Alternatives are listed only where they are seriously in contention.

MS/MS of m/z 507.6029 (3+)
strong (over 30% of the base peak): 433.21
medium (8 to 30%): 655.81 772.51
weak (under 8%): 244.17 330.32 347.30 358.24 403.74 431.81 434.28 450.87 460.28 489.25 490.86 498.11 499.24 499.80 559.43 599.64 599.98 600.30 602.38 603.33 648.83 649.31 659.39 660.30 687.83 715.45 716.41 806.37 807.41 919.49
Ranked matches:
1. NEKDTAFIINVEK	99%
Elemental formula: C67H109N17O23; Mass error: -0.9 ppm; Cleavages seen: 4 of 12; Organism: Saccharomyces cerevisiae; Neutral mass: 1519.787 Da; Order taken from the database: N1-A6, N10-K13
Assignments: y4 (489.25); y5 (602.38); y6 (715.45); y7++ (431.81); b6 (659.39); b7 (806.37); b7++ (403.74); b8 (919.49); b8++ (460.28); y5 iso1 (603.33); b6 iso1 (660.30); y6 iso1 (716.41); b7 iso1 (807.41)

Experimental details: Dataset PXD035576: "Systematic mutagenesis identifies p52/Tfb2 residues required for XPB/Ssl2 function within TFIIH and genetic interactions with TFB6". The analysed material came from Saccharomyces cerevisiae. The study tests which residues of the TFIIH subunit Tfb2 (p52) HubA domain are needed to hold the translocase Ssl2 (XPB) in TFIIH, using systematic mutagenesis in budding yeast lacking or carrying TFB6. The sample: material: Rad3-protein A immunoprecipitate (TFIIH) from whole-cell extract; medium: CSM minus leucine; extract: IgG pull-down, TEV elution, trypsin digest. Enzyme used for proteolysis: trypsin. These spectra were measured on Orbitrap Eclipse. Fragments were measured at unit resolution, so match them within 0.5 m/z.